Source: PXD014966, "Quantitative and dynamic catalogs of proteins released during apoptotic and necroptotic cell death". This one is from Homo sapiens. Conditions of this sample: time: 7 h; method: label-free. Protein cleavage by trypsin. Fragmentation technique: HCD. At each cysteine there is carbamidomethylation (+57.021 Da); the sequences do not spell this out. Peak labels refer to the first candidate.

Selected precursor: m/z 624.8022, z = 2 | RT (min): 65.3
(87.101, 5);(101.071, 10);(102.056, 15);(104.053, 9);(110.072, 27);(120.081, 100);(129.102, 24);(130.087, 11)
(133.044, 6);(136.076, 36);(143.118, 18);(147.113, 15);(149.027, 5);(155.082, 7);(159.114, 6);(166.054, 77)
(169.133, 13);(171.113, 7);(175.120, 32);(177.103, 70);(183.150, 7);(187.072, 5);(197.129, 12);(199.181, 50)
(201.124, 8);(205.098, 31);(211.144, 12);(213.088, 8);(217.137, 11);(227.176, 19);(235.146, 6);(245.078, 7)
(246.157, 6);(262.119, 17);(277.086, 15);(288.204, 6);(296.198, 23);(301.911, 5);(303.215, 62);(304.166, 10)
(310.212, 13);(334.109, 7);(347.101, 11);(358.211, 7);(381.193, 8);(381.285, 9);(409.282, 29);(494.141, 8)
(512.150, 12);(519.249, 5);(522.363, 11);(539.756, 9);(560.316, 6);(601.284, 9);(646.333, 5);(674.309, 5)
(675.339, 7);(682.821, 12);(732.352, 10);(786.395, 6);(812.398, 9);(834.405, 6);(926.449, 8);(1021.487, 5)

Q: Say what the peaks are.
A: 101.071 -> imm(Q), 102.056 -> imm(E), 104.053 -> imm(M), 133.044 -> imm(C(cam)), 166.054 -> y1+, 183.150 -> a2+, 211.144 -> b2+, 277.086 -> y2-H2O+, 310.212 -> b3+, 334.109 -> y3-H2O+, 381.285 -> a4+, 409.282 -> b4+, 494.141 -> y4-H2O+, 512.150 -> y4+, 522.363 -> b5+

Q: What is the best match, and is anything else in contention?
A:
  LPVVISQCGEM[Oxidation] [near certain]